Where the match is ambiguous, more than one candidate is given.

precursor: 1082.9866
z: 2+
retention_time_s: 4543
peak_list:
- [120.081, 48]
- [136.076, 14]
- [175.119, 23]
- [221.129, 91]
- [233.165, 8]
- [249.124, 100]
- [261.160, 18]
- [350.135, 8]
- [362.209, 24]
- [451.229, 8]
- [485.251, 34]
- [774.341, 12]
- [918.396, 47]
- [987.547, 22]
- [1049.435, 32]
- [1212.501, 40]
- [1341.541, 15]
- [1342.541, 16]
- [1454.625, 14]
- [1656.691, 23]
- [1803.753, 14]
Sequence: TFIFSDLEYMGSSSDFYR (99%)
Modifications: none; Precursor mass error: +5.9 ppm; Matched intensity: 95%; Cleavages seen: 11 of 17; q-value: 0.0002; Measured neutral mass: 2163.959 Da
Peaks accounted for:
| m/z | ion |
|---|---|
| 120.08 | imm(F) |
| 136.08 | imm(Y) |
| 175.12 | y1 |
| 221.13 | a2 |
| 233.17 | internal FI-CO |
| 249.12 | b2 |
| 261.16 | internal FI |
| 350.14 | internal FSD |
| 362.21 | b3 |
| 485.25 | y3 |
| 774.34 | y6 |
| 918.40 | y8 |
| 1049.44 | y9 |
| 1212.50 | y10 |
| 1341.54 | y11 |
| 1342.54 | y11 M+1 |
| 1454.63 | y12 |
| 1656.69 | y14 |
| 1803.75 | y15 |

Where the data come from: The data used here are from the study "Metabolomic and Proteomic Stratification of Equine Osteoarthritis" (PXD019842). The sample was obtained from Equus caballus. Sample conditions: material: synovial fluid; extract: ProteoMiner depleted. The enzyme used for digestion was trypsin. These spectra were measured on Q Exactive.